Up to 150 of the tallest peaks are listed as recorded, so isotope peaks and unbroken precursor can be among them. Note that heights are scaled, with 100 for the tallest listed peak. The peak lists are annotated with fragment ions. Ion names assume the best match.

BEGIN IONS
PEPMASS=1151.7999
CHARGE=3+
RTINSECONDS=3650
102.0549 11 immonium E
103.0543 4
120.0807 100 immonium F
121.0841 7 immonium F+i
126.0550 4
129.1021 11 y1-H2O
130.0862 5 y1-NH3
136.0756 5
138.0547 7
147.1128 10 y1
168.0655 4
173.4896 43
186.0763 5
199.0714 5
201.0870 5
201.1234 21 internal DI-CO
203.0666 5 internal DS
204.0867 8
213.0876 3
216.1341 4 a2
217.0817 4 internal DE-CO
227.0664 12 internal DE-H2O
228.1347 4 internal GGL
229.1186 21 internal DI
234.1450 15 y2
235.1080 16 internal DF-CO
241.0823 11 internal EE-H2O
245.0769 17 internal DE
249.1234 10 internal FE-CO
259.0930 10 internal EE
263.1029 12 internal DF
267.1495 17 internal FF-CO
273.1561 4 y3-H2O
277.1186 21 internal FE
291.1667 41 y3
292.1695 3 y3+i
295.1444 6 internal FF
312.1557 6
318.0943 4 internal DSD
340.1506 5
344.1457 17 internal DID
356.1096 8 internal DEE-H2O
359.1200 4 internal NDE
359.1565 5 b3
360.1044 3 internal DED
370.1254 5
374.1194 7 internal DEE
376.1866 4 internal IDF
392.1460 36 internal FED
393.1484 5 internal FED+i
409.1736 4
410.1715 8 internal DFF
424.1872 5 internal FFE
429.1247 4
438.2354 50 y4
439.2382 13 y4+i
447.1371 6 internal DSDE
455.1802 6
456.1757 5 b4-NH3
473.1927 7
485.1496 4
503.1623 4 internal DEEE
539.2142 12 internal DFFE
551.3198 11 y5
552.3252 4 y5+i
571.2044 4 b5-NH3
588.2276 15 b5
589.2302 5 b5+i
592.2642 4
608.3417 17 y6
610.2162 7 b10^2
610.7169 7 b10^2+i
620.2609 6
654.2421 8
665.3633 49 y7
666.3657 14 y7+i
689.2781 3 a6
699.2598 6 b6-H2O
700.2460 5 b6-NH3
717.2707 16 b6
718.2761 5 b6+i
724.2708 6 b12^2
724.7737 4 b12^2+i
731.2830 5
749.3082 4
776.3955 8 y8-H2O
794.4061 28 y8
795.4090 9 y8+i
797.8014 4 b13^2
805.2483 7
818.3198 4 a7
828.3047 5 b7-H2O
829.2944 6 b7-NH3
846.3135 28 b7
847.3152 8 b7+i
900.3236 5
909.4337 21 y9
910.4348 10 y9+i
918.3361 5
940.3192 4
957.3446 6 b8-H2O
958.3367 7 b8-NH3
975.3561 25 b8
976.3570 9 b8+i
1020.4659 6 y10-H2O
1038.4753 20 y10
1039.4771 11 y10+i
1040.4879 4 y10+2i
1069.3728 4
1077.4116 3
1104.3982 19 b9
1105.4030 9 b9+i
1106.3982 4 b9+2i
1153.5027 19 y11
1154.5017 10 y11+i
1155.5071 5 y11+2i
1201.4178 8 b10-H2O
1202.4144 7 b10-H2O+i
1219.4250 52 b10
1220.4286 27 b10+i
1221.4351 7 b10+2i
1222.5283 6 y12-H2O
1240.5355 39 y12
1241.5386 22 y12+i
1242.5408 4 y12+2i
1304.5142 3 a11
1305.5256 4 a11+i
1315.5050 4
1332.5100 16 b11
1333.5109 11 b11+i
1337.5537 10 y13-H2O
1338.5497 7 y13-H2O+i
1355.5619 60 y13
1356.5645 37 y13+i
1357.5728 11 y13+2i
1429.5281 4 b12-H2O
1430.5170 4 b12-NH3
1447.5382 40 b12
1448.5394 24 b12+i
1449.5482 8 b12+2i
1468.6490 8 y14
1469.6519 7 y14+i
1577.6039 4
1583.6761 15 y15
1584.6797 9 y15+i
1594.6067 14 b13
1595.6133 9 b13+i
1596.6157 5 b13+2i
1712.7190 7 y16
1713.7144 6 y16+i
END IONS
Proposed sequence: KDDNDEEEEDIDFFEDIDSDEDEGGLFGSK [0.99]
Modifications: none
Chemical formula: C144H205N33O66
Theoretical neutral mass: 3452.3699 Da
Error: +2.3 ppm
Cleavages seen: 26 of 29
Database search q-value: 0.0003
Protein's organism: Homo sapiens

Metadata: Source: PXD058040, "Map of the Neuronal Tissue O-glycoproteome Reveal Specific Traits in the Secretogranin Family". The origin of the sample is Homo sapiens. Serum-free conditioned medium was reduced, alkylated and trypsin-digested. GAG-glycopeptides were enriched by SAX, desalted, and depolymerised with chondroitinase ABC and/or heparinase II/III. Samples were run by nanoLC C18 on an Orbitrap Fusion in positive mode with stepped-energy HCD (20–40%). The protease here was trypsin. Setup: Orbitrap Fusion, HCD.